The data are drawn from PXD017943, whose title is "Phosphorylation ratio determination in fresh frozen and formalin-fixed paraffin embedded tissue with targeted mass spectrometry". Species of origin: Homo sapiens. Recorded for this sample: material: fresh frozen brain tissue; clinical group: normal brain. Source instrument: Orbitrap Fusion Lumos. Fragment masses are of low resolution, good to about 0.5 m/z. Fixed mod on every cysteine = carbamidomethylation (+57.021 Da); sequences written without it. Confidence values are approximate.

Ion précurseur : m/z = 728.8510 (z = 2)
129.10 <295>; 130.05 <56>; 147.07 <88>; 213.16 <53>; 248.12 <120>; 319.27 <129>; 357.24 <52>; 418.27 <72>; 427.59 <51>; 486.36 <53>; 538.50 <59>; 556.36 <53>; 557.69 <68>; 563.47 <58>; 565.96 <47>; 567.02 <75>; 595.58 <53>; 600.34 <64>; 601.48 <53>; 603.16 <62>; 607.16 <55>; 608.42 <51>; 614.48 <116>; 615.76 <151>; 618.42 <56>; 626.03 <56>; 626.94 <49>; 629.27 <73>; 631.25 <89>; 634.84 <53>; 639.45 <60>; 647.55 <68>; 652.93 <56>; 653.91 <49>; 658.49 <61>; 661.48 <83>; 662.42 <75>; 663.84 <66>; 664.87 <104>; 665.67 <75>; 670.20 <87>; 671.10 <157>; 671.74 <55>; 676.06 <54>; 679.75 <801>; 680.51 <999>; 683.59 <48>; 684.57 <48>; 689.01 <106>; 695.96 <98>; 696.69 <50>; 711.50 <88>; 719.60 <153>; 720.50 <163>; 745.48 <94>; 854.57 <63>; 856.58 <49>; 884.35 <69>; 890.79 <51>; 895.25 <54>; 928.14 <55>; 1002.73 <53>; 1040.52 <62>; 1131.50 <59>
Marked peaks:
m/z 147.07: y_1 +K
m/z 248.12: y_2 +T
m/z 319.27: y_3 +A
m/z 418.27: y_4 +V
m/z 664.87: y_11 2+
m/z 357.24: b_3 +KVE
m/z 614.48: b_5 +EK
m/z 129.10: y_1-H2O
m/z 745.48: y_7-H3PO4
m/z 1131.50: y_10-H3PO4
m/z 1040.52: b_9-H3PO4
m/z 556.36: b_10-H3PO4 2+
m/z 615.76: y_10 2+ or y_11-H3PO4 2+
m/z 679.75: precursor-H3PO4 2+
m/z 719.60: precursor-H2O 2+
Ranked matches: {"KVEEKS[+79.9663]EEVATK": 0.99}
Calculated mass: 1455.6858 Da | Backbone bonds with an ion: 7 of 11 | Protein's organism: Homo sapiens | Neutral mass: 1455.687 Da | Order not fixed by the main ion series: V2-E3, E4-K5, S6-E8